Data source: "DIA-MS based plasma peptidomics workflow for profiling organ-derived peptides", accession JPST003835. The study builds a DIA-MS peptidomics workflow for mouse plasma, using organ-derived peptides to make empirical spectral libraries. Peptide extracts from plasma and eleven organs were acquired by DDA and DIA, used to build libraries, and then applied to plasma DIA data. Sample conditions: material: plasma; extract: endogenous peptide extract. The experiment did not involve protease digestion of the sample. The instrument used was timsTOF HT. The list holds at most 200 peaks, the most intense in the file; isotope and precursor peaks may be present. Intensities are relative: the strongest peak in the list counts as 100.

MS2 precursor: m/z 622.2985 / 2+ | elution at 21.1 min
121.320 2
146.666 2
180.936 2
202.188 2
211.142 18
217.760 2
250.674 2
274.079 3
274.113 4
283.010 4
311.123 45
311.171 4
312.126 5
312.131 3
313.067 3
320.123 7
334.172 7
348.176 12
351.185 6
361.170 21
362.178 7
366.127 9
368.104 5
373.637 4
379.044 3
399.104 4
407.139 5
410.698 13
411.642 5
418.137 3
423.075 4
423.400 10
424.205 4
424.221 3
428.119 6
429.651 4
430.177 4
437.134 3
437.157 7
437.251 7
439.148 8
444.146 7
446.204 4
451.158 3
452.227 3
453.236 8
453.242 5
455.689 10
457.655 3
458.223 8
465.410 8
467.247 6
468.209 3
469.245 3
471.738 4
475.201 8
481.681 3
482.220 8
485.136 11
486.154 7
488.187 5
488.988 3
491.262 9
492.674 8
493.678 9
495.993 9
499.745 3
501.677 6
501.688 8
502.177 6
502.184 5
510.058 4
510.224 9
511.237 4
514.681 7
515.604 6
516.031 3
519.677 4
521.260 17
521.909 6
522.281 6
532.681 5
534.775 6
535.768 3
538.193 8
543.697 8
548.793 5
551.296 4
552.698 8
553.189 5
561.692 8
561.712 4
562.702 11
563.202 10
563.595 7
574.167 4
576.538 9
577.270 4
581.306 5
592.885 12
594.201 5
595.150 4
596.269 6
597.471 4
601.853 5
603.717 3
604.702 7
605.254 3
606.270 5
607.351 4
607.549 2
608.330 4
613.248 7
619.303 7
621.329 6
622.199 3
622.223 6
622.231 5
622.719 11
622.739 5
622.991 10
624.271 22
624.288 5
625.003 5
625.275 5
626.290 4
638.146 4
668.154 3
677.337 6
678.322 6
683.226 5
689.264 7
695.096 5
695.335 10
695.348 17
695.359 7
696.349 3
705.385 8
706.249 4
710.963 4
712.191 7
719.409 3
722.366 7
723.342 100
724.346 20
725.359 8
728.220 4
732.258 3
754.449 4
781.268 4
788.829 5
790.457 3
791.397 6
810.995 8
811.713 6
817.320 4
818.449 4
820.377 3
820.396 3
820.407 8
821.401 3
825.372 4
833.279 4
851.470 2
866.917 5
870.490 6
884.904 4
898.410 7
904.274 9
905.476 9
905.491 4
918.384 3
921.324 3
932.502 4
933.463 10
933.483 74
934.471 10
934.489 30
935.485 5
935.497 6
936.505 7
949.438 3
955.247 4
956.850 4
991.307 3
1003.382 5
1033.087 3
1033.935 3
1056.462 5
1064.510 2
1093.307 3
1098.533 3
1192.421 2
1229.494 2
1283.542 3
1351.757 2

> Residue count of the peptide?
11 residues in total.

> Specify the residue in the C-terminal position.
Glutamate (E)

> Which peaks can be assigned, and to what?
y2 +YE at 311.123 | y3 +I at 424.205 | y4 +P at 521.260 | b5 at 510.224 | b6 +N at 624.271 | b7 +V at 723.342 | b8 +P at 820.407 | b8++ at 410.698 | b9 +I at 933.483 | b9++ at 467.247 | b6-H2O at 606.270 | a7 at 695.348 | internal NVP at 311.171 | internal VTHN at 452.227 | y2 isotope at 312.126 | b6 isotope at 625.275 | a7 isotope at 696.349 | b7 isotope at 724.346 | b9 isotope at 934.489 | b9 2nd isotope at 935.485 | b9 2nd isotope at 935.497

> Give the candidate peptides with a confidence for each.
DGVTHNVPIYE, fairly high

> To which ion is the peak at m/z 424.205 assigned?
The peak at m/z 424.205 is y3: the last 3 residues (IYE), charge 1+.

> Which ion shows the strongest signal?
That's b7 at m/z 723.342, in other words the first 7 residues (DGVTHNV), charge 1+.